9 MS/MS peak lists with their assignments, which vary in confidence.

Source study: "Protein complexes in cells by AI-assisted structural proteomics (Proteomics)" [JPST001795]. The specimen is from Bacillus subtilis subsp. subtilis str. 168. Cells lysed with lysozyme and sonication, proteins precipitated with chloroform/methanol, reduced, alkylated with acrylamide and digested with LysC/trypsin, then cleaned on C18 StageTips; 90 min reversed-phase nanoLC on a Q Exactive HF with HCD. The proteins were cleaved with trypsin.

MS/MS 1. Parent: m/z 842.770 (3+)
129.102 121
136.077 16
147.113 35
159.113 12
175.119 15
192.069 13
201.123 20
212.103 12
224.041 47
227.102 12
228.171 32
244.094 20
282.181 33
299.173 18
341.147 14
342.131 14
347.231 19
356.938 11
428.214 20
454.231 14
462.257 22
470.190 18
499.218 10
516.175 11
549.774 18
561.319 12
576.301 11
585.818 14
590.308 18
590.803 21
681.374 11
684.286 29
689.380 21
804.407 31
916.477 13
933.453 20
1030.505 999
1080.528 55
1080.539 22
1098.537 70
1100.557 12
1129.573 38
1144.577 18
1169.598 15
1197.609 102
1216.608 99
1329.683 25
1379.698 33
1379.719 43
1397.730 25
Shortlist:
* KVPNELSN[Deamidated]GGTVISVPEDQVDSLK	0.80
* KVPN[Deamidated]ELSNGGTVISVPEDQVDSLK	0.15
The site of the modification is ambiguous.
Annotated peaks under the best match:
- y1, 147.113
- y3, 347.231
- y4, 462.257
- y5, 561.319
- y6, 689.380
- y7, 804.407
- y8, 933.453
- y9, 1030.505
- y10, 1129.573
- y11, 1216.608
- y12, 1329.683
- b2, 228.171
- b11, 1098.537
- b11^2, 549.774
- b12, 1197.609
- b14, 1397.730
- y1-18, 129.102
- b11-18, 1080.528
- b12-18^2, 590.308
- b12-17^2, 590.803
- b14-18, 1379.719
- internal LS, 201.123
- internal PN, 212.103
- internal PE, 227.102
- internal NE, 244.094
- internal PNE, 341.147
- internal PED, 342.131
- internal PNEL, 454.231
- internal PEDQ, 470.190
- internal PEDQVD, 684.286

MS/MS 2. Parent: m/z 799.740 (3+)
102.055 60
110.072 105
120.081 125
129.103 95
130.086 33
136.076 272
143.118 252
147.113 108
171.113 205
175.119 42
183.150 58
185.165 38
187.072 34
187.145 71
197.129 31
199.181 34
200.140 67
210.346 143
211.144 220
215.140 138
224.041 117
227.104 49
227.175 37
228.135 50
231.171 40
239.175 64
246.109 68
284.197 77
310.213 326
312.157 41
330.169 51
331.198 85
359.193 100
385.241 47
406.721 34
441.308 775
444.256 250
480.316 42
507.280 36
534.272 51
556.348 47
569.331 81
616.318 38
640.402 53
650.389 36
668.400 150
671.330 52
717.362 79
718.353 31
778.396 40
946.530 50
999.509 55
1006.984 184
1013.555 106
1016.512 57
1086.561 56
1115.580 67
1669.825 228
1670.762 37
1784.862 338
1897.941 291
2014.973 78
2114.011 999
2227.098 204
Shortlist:
* GIITDLDNTLVEWDRPN[Deamidated]ATPR	0.98
Annotated peaks:
- y1, 175.119
- y4, 444.256
- y7^2, 406.721
- y11^2, 671.330
- y13^2, 778.396
- y14, 1669.825
- y15, 1784.862
- y16, 1897.941
- y17^2, 1006.984
- y18, 2114.011
- y19, 2227.098
- b2, 171.113
- b3, 284.197
- b4, 385.241
- a2, 143.118
- internal N[Deamidated]A, 187.072
- internal IT-28, 187.145
- internal IT-18, 197.129
- internal II-28, 199.181
- internal IT, 215.140
- internal II, 227.175
- imm E, 102.055

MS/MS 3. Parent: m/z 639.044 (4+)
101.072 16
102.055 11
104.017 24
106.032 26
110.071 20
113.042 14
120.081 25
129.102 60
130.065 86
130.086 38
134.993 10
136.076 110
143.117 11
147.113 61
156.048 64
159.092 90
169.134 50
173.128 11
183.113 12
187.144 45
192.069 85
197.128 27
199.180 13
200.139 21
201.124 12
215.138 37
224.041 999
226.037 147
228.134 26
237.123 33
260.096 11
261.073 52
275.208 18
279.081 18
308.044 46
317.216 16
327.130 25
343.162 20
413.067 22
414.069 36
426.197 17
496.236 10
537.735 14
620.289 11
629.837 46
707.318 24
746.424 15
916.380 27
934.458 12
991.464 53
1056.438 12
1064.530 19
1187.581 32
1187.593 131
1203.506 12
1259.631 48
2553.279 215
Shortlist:
* LN[Deamidated]GYHGDSAWTYPVGNISDDDKK	0.30
* other	0.70
Annotated peaks:
- y1, 147.113
- y2, 275.208
- y5, 620.289
- y6, 707.318
- y9, 991.464
- y9^2, 496.236
- y11, 1187.593
- b9, 916.380
- b11, 1203.506
- y1-18, 129.102
- y1-17, 130.086
- a2, 201.124
- imm H, 110.071
- imm Y, 136.076
- imm W, 159.092

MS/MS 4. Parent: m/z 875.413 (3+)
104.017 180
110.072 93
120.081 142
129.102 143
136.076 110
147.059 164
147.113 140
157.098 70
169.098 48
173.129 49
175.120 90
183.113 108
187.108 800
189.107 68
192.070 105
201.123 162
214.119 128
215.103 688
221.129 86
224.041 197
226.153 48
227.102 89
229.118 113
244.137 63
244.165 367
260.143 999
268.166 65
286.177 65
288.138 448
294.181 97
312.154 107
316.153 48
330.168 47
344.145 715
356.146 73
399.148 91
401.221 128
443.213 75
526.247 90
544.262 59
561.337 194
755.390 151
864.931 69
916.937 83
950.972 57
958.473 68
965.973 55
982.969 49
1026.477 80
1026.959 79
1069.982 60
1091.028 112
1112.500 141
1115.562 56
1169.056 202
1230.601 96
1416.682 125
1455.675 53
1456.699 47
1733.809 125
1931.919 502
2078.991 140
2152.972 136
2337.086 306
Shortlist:
* C[+71.0371]IIATGYYDHPNYMGVPGEDLPK	0.90
Annotated peaks:
- y1, 147.113
- y2, 244.165
- y7, 755.390
- y13, 1416.682
- y20^2, 1112.500
- y21, 2337.086
- y21^2, 1169.056
- b2, 288.138
- b3, 401.221
- b19, 2152.972
- y1-18, 129.102
- y2-18, 226.153
- a1, 147.059
- a2, 260.143
- internal IAT-18, 268.166
- internal IAT, 286.177
- internal PGED, 399.148
- imm H, 110.072
- imm Y, 136.076

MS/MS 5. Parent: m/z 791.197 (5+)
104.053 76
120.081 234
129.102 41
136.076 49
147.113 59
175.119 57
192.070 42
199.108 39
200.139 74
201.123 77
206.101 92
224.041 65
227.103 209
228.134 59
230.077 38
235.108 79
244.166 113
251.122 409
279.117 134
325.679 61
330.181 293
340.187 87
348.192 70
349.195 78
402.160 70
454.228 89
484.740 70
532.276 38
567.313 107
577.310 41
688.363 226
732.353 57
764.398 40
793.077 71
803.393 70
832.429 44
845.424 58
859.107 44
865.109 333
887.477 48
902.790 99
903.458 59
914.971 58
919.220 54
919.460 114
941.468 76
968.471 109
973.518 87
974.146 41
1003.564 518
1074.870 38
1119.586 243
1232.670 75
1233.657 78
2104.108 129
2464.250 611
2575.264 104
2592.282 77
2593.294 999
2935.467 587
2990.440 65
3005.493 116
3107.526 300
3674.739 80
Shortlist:
* MFPELNITANDIESSWAGLRPLIHEEGKDPSEISR	0.90
Annotated peaks:
- y1, 175.119
- y6, 688.363
- y7, 803.393
- y19, 2104.108
- y21^3, 793.077
- y22, 2464.250
- y23, 2593.294
- y23^3, 865.109
- y26, 2935.467
- y28, 3107.526
- b2, 279.117
- b7, 845.424
- b24^3, 902.790
- y23-18, 2575.264
- a2, 251.122
- internal PE-28, 199.108
- internal LN-28, 200.139
- internal IS, 201.123
- internal PE, 227.103
- internal LN, 228.134
- internal ND, 230.077
- internal PEL, 340.187
- internal TAND, 402.160
- internal PELN, 454.228
- internal PELNI, 567.313
- imm M, 104.053
- imm F, 120.081

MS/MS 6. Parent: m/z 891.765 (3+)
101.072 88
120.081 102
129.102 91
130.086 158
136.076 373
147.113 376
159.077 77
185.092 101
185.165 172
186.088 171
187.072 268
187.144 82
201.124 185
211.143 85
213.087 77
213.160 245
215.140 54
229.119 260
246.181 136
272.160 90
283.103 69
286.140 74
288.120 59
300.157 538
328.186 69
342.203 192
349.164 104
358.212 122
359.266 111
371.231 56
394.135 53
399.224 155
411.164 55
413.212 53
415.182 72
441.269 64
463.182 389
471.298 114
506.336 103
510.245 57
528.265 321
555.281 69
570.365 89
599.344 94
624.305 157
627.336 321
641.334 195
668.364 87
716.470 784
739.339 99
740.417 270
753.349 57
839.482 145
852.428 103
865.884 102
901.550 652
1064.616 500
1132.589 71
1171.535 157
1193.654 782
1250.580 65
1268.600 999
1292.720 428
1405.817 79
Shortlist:
* TGETLALVSAPSYDPN[Deamidated]GFIFGWSDK	0.75
* other	0.25
Annotated peaks:
- y1, 147.113
- y6, 739.339
- y7, 852.428
- y10, 1171.535
- y11, 1268.600
- y15^2, 865.884
- b2, 159.077
- b3, 288.120
- y1-18, 129.102
- y1-17, 130.086
- y11-18, 1250.580
- b6-18, 555.281
- b7-18, 668.364
- internal ALVS, 371.231
- internal PSYD, 463.182
- imm F, 120.081
- imm Y, 136.076

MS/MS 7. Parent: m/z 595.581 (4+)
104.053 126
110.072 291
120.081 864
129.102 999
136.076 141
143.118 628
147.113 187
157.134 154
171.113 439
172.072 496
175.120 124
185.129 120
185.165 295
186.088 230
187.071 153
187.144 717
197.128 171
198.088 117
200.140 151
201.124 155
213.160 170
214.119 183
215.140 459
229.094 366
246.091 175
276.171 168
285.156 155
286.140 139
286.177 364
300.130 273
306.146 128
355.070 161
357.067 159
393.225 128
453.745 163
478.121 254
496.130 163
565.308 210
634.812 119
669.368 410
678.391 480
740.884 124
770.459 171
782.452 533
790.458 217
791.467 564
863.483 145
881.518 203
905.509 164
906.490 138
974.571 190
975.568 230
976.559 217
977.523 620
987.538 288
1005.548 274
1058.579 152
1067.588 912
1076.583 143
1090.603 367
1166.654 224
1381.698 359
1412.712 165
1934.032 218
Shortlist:
* VAFKPINLDNTVGEVLSQHGLK	0.90
Annotated peaks:
- y1, 147.113
- y6, 669.368
- y7, 782.452
- y8, 881.518
- y10, 1067.588
- y11, 1166.654
- y18, 1934.032
- b2, 171.113
- b7, 770.459
- y1-18, 129.102
- y5-17, 565.308
- a2, 143.118
- internal VGE, 286.140
- imm H, 110.072
- imm F, 120.081

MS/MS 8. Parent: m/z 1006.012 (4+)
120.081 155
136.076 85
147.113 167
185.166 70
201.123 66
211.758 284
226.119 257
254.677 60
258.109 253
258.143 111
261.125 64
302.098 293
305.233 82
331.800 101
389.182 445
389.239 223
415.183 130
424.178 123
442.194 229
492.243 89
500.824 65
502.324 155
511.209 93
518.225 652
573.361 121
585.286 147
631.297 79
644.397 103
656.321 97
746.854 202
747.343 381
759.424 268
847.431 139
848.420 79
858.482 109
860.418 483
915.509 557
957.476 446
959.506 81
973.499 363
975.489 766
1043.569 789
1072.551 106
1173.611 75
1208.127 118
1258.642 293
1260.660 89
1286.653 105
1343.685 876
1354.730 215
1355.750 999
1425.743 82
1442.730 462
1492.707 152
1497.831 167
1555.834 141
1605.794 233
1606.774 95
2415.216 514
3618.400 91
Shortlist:
* VYGTALQNGAPYQEIPQSESFALIVGNEGAGVDAALLEK at M+1	0.99
Annotated peaks:
- y1, 147.113
- y3, 389.239
- y4, 502.324
- y5, 573.361
- y6, 644.397
- y7, 759.424
- y8, 858.482
- y9, 915.509
- y11, 1043.569
- y13, 1286.653
- y14, 1343.685
- y15, 1442.730
- y16, 1555.834
- y24, 2415.216
- y24^2, 1208.127
- b5, 492.243
- b8, 847.431
- b10, 975.489
- b11, 1072.551
- b14, 1492.707
- b15, 1605.794
- y2-18, 258.143
- b10-18, 957.476
- internal PQ, 226.119
- internal QE, 258.109
- internal PY, 261.125
- internal PYQ, 389.182
- internal PQSE, 442.194
- internal PYQE, 518.225
- imm F, 120.081
- imm Y, 136.076

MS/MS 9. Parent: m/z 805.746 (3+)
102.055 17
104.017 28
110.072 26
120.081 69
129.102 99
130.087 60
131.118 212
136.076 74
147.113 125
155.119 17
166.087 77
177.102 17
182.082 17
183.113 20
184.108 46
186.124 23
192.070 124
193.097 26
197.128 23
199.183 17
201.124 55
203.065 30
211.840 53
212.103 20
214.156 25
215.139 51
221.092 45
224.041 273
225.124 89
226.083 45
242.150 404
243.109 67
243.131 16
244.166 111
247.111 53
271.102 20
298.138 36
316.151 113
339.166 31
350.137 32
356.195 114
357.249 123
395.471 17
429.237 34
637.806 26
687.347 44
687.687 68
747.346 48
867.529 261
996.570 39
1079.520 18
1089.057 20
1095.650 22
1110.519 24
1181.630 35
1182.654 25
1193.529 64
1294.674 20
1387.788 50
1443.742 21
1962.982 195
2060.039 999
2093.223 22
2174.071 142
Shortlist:
* IQNPPFFEEMSVEPGKVEPLK	0.90
Annotated peaks:
- y1, 147.113
- y3, 357.249
- y8, 867.529
- y9, 996.570
- y10, 1095.650
- y17, 1962.982
- y18, 2060.039
- y18^3, 687.347
- y19, 2174.071
- b2, 242.150
- b3, 356.195
- y1-18, 129.102
- y1-17, 130.087
- b2-17, 225.124
- b3-17, 339.166
- a2, 214.156
- internal NP-28, 184.108
- internal GK, 186.124
- internal NP, 212.103
- internal QN, 243.109
- internal SVE-18, 298.138
- internal SVE, 316.151
- imm E, 102.055
- imm F, 120.081
- y18^3 isotope, 687.687